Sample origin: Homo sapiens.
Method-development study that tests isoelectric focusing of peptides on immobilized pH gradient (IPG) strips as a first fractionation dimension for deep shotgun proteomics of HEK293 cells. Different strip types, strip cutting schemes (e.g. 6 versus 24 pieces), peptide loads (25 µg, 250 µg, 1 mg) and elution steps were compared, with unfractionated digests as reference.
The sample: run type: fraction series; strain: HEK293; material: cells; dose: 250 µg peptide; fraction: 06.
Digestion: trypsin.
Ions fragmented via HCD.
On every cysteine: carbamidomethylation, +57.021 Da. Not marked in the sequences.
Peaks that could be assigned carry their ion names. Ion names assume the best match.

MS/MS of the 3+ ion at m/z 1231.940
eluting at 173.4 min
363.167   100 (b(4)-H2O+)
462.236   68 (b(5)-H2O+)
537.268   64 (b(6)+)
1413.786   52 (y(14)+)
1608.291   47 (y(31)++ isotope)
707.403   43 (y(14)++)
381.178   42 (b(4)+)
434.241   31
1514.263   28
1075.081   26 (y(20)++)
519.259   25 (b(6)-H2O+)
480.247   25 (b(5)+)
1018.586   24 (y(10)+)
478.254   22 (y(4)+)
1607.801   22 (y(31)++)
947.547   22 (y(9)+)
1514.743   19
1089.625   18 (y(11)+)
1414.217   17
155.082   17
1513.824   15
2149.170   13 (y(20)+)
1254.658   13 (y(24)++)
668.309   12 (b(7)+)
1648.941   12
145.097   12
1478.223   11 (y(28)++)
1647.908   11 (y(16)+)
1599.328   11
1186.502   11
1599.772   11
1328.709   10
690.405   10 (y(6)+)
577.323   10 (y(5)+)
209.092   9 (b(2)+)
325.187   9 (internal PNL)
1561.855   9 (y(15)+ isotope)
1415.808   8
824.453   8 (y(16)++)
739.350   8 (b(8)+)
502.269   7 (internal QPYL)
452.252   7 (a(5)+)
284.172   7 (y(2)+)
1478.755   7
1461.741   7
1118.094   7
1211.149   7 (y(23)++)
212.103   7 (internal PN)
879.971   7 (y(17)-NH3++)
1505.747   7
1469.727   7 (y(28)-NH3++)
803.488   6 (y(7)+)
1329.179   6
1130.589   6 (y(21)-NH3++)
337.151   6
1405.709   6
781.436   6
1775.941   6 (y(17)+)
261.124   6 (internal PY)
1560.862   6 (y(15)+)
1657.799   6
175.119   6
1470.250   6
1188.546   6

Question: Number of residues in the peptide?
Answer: 36 residues long.

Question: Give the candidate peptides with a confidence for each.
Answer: [-17.0265]-QPATVGMAEGNFSGSQPYLQSFPNLAAGSLLVGHHK
ID confidence: 99%
Other possibilities: -